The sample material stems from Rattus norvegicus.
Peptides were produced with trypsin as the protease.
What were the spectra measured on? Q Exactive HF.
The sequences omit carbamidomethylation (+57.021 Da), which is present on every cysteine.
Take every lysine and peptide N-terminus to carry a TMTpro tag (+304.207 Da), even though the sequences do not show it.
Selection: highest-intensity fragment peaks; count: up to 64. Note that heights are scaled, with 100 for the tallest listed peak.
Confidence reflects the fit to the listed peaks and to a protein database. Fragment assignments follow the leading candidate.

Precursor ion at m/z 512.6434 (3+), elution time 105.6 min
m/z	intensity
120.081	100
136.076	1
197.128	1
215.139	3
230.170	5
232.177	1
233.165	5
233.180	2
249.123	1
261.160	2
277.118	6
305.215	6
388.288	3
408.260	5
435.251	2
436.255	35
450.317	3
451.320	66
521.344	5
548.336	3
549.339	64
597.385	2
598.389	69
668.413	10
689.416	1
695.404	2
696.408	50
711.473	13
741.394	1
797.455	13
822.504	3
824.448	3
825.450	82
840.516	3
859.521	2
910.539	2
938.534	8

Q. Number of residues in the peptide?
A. It has 7 residues.

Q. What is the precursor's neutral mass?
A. The m/z less the proton mass (1.00728), all multiplied by 3, is 1534.908 Da.

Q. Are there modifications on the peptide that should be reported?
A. No, none.

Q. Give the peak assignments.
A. 451.320 (y1 +K) | 598.389 (y2 +F) | 711.473 (y3 +L) | 840.516 (y4 +E) | 436.255 (b1 +M) | 549.339 (b2 +L) | 696.408 (b3 +F) | 825.450 (b4 +E) | 938.534 (b5 +L) | 822.504 (y4-H2O) | 408.260 (a1) | 521.344 (a2) | 668.413 (a3) | 797.455 (a4) | 910.539 (a5) | 233.165 (int LF-CO) | 249.123 (int FE-CO) | 261.160 (int LF) | 277.118 (int FE) | 120.081 (immonium F) | 305.215 (whole tag)

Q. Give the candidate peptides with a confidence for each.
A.
1. MLFELFK (prob. 99%)